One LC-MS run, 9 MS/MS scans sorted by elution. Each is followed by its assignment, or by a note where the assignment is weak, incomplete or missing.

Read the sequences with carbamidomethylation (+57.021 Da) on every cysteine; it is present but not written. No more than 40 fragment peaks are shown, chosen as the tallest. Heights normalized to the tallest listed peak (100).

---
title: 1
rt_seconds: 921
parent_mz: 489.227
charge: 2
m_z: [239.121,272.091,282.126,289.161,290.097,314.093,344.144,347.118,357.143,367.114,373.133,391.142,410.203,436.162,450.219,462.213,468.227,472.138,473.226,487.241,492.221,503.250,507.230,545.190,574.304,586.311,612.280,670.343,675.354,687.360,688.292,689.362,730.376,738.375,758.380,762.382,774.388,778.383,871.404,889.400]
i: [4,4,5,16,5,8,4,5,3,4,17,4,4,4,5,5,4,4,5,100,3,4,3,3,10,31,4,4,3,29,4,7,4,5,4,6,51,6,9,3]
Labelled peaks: none
Suggested sequence: unknown

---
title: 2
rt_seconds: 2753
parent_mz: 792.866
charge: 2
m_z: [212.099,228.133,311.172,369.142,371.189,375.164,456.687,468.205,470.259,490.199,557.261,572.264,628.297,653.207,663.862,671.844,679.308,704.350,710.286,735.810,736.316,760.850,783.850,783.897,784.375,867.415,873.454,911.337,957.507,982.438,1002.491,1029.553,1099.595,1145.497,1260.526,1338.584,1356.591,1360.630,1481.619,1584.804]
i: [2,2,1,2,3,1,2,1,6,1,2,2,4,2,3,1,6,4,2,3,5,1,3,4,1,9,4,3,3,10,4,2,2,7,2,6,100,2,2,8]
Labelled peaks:
mz,ion
228.133,b2
375.164,internal PNY
704.350,y6
735.810,y12++
736.316,y12++ isotope
783.850,parent-NH3++
867.415,y7
982.438,y8
1145.497,y9
1338.584,y11-H2O
1356.591,y11
Suggested sequence: INPNYDYEEDLAK as its M+1 isotope (confidence 0.90)
Matched intensity: 67%

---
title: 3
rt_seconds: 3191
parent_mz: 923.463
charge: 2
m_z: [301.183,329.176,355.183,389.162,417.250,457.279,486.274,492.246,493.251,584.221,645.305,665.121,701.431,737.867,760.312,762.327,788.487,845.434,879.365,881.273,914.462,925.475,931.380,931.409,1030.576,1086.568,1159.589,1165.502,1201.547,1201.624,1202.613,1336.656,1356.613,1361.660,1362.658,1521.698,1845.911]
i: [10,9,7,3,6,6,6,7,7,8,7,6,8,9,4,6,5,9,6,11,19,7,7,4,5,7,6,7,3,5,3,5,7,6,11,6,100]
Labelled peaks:
mz,ion
417.250,y3
914.462,b8
1201.547,b11
1845.911,parent
Suggested sequence: DDSKDKPKTADVELER (confidence 0.55) or something unlisted (confidence 0.45)

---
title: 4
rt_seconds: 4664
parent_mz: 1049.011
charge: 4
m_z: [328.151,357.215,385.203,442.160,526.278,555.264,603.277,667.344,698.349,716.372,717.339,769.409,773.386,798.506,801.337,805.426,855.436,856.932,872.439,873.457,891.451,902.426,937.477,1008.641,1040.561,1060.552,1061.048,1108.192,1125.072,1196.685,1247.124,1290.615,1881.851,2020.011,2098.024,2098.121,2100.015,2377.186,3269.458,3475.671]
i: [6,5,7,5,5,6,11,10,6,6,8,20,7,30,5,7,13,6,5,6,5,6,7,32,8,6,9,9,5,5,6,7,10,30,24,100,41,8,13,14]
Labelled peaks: none
Suggested sequence: no confident match

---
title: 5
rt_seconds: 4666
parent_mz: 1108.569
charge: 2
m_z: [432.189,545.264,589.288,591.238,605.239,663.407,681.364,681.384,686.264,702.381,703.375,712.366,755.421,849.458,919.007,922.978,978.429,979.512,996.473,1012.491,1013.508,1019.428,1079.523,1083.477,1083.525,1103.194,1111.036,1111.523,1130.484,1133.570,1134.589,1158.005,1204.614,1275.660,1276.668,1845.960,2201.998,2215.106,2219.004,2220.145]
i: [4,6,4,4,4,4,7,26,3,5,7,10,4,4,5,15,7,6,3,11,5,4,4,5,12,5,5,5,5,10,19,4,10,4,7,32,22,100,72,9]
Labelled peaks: none
Suggested sequence: unassigned

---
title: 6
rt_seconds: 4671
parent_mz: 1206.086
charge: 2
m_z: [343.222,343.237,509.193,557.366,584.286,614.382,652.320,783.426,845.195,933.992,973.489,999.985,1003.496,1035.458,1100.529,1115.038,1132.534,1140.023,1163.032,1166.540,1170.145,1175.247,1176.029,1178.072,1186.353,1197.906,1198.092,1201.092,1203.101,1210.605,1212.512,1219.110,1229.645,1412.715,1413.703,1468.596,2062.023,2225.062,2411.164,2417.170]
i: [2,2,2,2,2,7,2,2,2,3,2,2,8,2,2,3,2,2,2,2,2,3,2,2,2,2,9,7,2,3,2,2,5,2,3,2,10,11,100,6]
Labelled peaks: none
Suggested sequence: not identified

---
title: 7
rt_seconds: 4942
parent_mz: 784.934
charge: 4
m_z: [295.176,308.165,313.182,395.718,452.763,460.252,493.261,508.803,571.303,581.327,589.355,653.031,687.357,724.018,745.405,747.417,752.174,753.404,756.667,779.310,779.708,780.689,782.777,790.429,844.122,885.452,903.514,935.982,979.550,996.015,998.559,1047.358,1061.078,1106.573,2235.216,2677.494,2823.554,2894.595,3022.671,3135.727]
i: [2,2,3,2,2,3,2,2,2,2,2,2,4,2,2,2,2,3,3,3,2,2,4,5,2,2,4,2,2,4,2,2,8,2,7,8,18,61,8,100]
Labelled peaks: none
Suggested sequence: no peptide assigned
A peptide near this m/z would explain some peaks: IQAFMANPKPLAIVHDPLYIISNDLLTK, charge 4, m/z 784.69; its peaks: b4 460.252, y5 589.355, y7 790.429, y8 903.514, y25 2823.554, y26 2894.595

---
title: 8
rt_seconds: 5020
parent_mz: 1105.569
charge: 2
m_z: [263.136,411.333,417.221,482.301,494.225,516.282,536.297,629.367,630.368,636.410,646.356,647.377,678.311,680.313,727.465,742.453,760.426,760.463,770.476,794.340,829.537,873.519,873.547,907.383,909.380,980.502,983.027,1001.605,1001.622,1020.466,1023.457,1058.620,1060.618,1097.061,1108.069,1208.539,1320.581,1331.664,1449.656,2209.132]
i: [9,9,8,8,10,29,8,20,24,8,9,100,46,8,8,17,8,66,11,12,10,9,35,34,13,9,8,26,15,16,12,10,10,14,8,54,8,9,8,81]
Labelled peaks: none
Suggested sequence: no peptide assigned
A peptide near this m/z would explain some peaks: SFISVLILQGMINDPSTDMK, charge 2, m/z 1105.07; its peaks: y4 494.225, b6 647.377, y6 678.311, b7 760.463, b8 873.547, y8 907.383, b9 1001.605, y9 1020.466, b10 1058.620

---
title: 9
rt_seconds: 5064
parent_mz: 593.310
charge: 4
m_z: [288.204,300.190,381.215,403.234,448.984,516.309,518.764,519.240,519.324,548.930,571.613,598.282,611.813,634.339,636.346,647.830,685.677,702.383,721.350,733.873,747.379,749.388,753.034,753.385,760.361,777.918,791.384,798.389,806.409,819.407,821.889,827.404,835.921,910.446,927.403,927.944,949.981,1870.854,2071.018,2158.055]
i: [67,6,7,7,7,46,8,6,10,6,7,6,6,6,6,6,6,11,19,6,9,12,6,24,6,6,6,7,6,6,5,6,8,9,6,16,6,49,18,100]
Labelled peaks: none
Suggested sequence: unidentified

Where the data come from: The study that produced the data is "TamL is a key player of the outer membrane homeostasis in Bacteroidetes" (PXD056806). Organism: Flavobacterium johnsoniae. Sample conditions: medium: CYE medium. The protease here was trypsin. The measurements were made on timsTOF Pro.